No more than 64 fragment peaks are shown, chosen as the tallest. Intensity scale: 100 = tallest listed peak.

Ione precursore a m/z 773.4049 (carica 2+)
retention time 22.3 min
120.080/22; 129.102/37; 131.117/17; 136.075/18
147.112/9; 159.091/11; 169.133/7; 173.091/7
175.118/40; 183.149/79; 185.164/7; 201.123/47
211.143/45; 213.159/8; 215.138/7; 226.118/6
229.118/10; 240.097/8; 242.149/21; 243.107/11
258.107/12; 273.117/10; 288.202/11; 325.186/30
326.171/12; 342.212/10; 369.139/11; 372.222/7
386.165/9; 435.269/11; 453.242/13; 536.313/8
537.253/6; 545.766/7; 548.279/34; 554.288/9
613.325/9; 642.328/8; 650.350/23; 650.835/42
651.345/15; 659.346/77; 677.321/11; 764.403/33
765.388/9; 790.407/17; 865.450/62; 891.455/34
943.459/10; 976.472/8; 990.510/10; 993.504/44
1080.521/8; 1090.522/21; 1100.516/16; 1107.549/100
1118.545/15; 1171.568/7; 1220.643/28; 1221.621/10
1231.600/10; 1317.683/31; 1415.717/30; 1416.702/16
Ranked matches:
1. DIPLNQTNNTFIR 0.99
Modified residues: none | Molecular formula: C67H108N20O22 | Matched intensity: 61% | Cleavages seen: 10 of 12 | Precursor neutral mass: 1544.795 Da
Peaks accounted for: 1107.549 y(9)+, 183.149 int IP-CO, 659.346 y(11)++, 865.450 y(7)+, 201.123 a(2)+, 211.143 int IP, 993.504 y(8)+, 650.835 y(11)-NH3++, 175.118 y(1)+, 764.403 y(6)+, 1317.683 y(11)+, 325.186 int PLN, 1220.643 y(10)+, 120.080 F immonium, 1090.522 y(9)-NH3+, 453.242 int PLNQ, 326.171 b(3)+, 435.269 y(3)+, 243.107 int NQ, 288.202 y(2)+, 229.118 b(2)+, 554.288 int PLNQT, 976.472 y(8)-NH3+, 536.313 y(4)+, 545.766 y(9)-NH3++

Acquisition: The sample comes from Arabidopsis thaliana. Recorded for this sample: material: anthers; time: flower stage 12-15; extract: immunoprecipitate. The proteins were cleaved with trypsin. These are HCD spectra acquired on LTQ.